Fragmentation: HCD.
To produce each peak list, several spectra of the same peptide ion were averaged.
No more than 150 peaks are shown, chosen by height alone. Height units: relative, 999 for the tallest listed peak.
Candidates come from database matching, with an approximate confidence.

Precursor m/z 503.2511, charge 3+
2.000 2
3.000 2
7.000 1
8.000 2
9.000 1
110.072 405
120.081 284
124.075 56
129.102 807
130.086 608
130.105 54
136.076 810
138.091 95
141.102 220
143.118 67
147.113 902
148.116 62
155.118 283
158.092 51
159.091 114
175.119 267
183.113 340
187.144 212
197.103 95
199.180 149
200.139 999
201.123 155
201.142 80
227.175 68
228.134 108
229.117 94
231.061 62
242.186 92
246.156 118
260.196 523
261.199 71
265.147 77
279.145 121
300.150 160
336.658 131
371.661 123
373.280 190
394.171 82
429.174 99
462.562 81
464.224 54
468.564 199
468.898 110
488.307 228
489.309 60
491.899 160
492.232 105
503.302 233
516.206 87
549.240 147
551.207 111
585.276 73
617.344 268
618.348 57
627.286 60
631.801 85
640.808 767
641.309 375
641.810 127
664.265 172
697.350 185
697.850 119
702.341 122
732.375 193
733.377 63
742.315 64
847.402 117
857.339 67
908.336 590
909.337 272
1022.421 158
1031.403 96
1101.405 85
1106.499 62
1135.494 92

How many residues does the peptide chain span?
13 residues long.

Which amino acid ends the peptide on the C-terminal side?
Lysine [K].

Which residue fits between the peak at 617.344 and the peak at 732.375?
With a residue mass of 115.027, aspartate (D) matches the gap of 115.031.

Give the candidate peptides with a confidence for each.
1. NLGRGYDDEDILK, secure, 99%

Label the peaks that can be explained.
129.102 (y1-H2O); 130.086 (y1-NH3); 130.105 (y1-H2O 13C); 136.076 (imm Y); 147.113 (y1); 148.116 (y1 13C); 187.144 (y3++); 199.180 (int IL-CO); 200.139 (a2); 201.123 (int DI-CO); 201.142 (a2 13C); 227.175 (int IL); 228.134 (b2); 229.117 (int DI); 231.061 (int DD); 242.186 (y2-H2O); 260.196 (y2); 261.199 (y2 13C); 373.280 (y3); 488.307 (y4); 489.309 (y4 13C); 617.344 (y5); 618.348 (y5 13C); 631.801 (y11-H2O++); 640.808 (y11++); 641.309 (y11++ 13C); 641.810 (y11++ 13C2); 697.350 (y12++); 697.850 (y12++ 13C); 732.375 (y6); 733.377 (y6 13C); 847.402 (y7)

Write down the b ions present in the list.
b2.